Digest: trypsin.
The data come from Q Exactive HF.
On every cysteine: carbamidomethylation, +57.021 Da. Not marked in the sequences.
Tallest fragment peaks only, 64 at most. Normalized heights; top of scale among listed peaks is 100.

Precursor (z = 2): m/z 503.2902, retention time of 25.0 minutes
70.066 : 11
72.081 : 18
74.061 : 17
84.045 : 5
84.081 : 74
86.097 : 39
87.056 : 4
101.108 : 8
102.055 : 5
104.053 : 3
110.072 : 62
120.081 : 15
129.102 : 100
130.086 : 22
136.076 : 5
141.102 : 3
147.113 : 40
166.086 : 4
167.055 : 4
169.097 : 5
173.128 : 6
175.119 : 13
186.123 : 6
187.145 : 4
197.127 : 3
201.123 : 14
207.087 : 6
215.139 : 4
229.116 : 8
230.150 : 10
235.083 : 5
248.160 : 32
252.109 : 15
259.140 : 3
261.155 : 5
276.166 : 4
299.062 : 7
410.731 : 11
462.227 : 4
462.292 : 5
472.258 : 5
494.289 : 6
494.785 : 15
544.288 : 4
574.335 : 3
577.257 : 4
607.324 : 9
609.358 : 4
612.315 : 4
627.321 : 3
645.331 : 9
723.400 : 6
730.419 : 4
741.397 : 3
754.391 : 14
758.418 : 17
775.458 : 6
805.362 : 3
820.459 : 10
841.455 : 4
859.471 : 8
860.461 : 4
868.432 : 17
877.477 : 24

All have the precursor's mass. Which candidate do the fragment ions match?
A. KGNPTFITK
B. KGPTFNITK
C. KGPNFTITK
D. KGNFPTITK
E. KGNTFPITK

The answer is C. Matched b and y ions by option: 10 for A, 10 for B, 13 for C, 11 for D and 9 for E.

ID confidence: 99%
Fragment ions: imm(P) at 70.066; imm(T) at 74.061; imm(K-NH3) at 84.081; imm(L/I) at 86.097; imm(N) at 87.056; a1 at 101.108; imm(F) at 120.081; y1-H2O at 129.102; y1-NH3 at 130.086; y1 at 147.113; b2-NH3 at 169.097; b2 at 186.123; internal TI-CO at 187.145; internal TI-H2O at 197.127; internal TI at 215.139; y2-H2O at 230.150; y2 at 248.160; y7++ at 410.731; y4 at 462.292; precursor-H2O++ at 494.289; b5 at 544.288; y5 at 609.358; b6-H2O at 627.321; b6 at 645.331; y6 at 723.400; a7 at 730.419; b7-NH3 at 741.397; b7 at 758.418; y7 at 820.459; b8-H2O at 841.455; b8 at 859.471; y8 at 877.477